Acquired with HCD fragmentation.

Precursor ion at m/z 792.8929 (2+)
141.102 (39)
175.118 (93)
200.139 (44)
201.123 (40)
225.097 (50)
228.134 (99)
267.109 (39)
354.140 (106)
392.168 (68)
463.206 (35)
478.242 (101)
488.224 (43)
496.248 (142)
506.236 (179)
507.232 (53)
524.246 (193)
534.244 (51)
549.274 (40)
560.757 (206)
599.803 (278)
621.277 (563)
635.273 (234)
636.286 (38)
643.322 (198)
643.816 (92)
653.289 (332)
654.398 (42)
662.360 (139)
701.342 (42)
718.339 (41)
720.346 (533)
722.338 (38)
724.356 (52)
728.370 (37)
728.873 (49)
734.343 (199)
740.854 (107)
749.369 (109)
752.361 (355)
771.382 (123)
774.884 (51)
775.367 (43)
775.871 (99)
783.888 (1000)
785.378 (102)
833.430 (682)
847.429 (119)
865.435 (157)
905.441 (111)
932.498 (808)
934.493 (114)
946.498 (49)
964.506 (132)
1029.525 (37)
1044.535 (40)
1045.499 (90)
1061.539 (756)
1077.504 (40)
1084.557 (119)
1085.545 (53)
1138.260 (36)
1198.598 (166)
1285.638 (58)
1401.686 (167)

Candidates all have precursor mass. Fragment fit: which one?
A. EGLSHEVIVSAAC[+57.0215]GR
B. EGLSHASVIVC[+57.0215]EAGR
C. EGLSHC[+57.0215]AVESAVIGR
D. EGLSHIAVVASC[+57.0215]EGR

Best fit: A
Totals of matched b and y ions: 19 for A, 8 for B, 8 for C and 8 for D.

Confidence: near certain
What each peak is: 175.118 y1 | 201.123 internal LS | 225.097 internal SH | 267.109 internal HE | 354.140 internal SHE | 392.168 y3 | 463.206 y4 | 496.248 a5 | 506.236 b5-H2O | 524.246 b5 | 534.244 y5 | 599.803 y11++ | 621.277 y6 | 635.273 b6-H2O | 643.322 y12++ | 653.289 b6 | 720.346 y7 | 728.370 y14++ | 728.873 y14++ isotope | 734.343 b7-H2O | 752.361 b7 | 783.888 prec-H2O++ | 833.430 y8 | 847.429 b8-H2O | 865.435 b8 | 932.498 y9 | 946.498 b9-H2O | 964.506 b9 | 1061.539 y10 | 1198.598 y11 | 1285.638 y12